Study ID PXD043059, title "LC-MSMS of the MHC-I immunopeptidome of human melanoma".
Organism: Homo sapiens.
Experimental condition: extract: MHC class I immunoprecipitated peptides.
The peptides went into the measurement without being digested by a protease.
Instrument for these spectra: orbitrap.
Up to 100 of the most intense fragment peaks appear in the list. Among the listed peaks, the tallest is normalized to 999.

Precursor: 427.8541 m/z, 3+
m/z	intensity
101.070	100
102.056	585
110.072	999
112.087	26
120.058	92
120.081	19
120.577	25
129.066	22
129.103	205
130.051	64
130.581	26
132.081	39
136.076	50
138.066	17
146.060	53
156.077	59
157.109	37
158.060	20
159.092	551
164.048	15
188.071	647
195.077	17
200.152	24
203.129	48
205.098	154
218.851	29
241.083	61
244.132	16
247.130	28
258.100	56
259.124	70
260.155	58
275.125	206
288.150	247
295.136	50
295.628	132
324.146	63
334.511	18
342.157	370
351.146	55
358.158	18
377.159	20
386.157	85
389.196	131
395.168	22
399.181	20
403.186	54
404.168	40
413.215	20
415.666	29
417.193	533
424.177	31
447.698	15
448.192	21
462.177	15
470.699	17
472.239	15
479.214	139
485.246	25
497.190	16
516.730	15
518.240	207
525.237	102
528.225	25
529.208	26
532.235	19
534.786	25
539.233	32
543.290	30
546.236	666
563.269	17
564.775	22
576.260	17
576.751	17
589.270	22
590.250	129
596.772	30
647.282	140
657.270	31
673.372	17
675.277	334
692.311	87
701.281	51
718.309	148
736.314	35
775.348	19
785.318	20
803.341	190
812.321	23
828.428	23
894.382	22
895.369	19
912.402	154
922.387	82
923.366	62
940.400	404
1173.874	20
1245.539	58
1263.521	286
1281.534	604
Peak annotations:
m/z 205.10: y1
m/z 342.16: y2
m/z 479.21: y3
m/z 736.31: y5
m/z 288.15: b2
m/z 417.19: b3
m/z 546.24: b4
m/z 675.28: b5
m/z 803.34: b6
m/z 940.40: b7
m/z 470.70: b7^2
m/z 539.23: b8^2
m/z 324.15: y2-H2O
m/z 590.25: y4-NH3
m/z 295.63: y4-NH3^2
m/z 718.31: y5-H2O
m/z 424.18: y6-H2O^2
m/z 399.18: b3-H2O
m/z 528.23: b4-H2O
m/z 529.21: b4-NH3
m/z 657.27: b5-H2O
m/z 785.32: b6-H2O
m/z 922.39: b7-H2O
m/z 923.37: b7-NH3
m/z 260.16: a2
m/z 389.20: a3
m/z 518.24: a4
m/z 647.28: a5
m/z 912.40: a7
m/z 247.13: internal-HH-CO
m/z 275.13: internal-HH
m/z 377.16: internal-EQH-H2O
m/z 395.17: internal-EQH
m/z 403.19: internal-QHH
m/z 101.07: imm Q
m/z 102.06: imm E
m/z 110.07: imm H
m/z 112.09: imm R-NH3
m/z 159.09: imm W
Proposed peptides: {"RMEEEQHHW": "near certain, 99%"}
Modifications: none
Formula: C54H76N18O17S
Precursor mass error: +3.8 ppm
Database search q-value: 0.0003
From protein: Zinc finger RNA-binding protein (ZFR, Q96KR1)
Species: Homo sapiens
Measured neutral mass: 1280.540 Da
Order not fixed by the main ion series: R1-M2